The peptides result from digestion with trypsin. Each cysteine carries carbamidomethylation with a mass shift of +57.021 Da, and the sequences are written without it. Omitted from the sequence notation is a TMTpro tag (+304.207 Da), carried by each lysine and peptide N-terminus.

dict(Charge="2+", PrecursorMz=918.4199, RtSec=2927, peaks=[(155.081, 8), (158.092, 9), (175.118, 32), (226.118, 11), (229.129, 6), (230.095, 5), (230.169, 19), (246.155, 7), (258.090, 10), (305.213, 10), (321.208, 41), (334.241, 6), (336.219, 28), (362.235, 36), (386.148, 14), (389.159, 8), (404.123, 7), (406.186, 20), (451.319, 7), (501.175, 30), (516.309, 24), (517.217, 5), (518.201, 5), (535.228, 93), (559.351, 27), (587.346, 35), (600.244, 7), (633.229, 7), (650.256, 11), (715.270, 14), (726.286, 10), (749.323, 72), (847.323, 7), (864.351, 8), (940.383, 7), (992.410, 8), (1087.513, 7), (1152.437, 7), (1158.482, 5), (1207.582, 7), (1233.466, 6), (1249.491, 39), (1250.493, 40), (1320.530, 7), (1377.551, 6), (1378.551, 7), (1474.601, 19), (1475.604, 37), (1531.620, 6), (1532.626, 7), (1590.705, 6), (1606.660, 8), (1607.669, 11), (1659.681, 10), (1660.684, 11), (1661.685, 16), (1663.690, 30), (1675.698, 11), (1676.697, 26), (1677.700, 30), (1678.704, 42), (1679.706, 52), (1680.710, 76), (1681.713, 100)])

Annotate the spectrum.
y1 175.118; y2 246.155; y3 406.186; y4 535.228; y5 650.256; y6 749.323; y7 864.351; y8 992.410; y9 1152.437; y10 1249.491; y11 1320.530; y12 1377.551; y13 1474.601; b1 362.235; b3 516.309; b4 587.346; b8 1087.513; y1-NH3 158.092; y2-NH3 229.129; y3-NH3 389.159; y4-H2O 517.217; y4-NH3 518.201; y5-NH3 633.229; y7-NH3 847.323; a1 334.241; a4 559.351; int. PGA 226.118; int. PCQ 386.148; int. CQD 404.123; int. PCQD 501.175; int. PCQDV 600.244; int. PCQDVD 715.270; tag ion 305.213; y10 13C 1250.493; y12 13C 1378.551

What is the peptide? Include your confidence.
GPGAPCQDVDECAR
Match probability: 0.99

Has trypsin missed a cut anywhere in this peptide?
No missed cleavages.

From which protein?
Latent-transforming growth factor beta-binding protein 4 (LTBP4, Q8N2S1), residues 745 to 758.

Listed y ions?
y1, y2, y3, y4, y5, y6, y7, y8, y9, y10, y11, y12 and y13.

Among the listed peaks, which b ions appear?
b1, b3, b4 and b8.